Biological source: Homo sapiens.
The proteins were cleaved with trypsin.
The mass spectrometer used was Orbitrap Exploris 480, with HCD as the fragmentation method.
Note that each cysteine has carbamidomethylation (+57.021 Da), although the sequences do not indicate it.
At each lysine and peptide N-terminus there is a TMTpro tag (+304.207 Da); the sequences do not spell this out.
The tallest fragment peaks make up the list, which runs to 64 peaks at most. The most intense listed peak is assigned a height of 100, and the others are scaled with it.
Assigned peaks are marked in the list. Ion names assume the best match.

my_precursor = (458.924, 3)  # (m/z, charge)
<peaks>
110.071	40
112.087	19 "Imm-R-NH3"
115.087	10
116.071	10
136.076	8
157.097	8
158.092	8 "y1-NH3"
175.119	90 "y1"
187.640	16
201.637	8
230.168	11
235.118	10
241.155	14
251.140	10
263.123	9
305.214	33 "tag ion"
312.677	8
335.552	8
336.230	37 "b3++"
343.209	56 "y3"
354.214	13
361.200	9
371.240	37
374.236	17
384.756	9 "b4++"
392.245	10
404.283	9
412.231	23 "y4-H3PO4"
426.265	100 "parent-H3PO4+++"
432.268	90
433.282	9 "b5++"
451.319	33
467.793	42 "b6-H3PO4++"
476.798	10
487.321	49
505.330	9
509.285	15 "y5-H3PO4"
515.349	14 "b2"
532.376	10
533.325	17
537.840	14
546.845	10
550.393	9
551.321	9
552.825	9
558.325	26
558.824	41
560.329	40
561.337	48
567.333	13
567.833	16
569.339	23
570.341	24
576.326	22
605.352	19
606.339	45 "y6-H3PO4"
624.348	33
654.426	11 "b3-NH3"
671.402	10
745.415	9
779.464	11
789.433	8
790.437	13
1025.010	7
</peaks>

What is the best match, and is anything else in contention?
- PLRPPS(+79.97)PAR	0.99